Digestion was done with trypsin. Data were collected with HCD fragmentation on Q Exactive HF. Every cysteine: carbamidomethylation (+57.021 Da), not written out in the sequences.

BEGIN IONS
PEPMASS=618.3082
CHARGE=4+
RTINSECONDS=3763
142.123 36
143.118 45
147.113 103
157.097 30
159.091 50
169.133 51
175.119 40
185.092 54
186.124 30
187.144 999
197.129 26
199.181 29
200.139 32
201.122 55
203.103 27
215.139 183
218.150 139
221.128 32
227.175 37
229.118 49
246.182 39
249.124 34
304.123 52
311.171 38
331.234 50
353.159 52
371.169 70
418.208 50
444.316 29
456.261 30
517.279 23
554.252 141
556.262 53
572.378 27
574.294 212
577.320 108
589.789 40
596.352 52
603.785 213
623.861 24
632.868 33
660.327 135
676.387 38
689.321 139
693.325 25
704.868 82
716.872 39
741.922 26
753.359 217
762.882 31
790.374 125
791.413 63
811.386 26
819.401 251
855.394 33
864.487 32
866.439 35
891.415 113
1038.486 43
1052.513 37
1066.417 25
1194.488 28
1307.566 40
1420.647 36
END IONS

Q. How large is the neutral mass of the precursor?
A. Computed: 2469.204 Da. Method: (m/z − 1.00728) × 4.

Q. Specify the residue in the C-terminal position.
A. The residue is arginine (R).

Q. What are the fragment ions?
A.
- 175.119: y1 +R
- 418.208: y3 +NE
- 517.279: y4 +V
- 574.294: y5 +G
- 689.321: y6 +D
- 790.374: y7 +T
- 891.415: y8 +T
- 1038.486: y9 +F
- 556.262: b4
- 693.325: b5 +H
- 554.252: b9^2
- 603.785: b10^2 +V
- 660.327: b11^2 +L
- 716.872: b12^2 +L

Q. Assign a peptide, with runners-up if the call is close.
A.
1. RFHDHLGEDVLLFTTDGVNER | 99%

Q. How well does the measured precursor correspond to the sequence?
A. The calculated m/z comes out at 618.3082, for an error of 0.0 ppm.

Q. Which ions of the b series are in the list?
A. b4, b5, b9, b10, b11 and b12.

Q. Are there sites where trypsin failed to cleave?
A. Yes; the enzyme missed 1, after R1.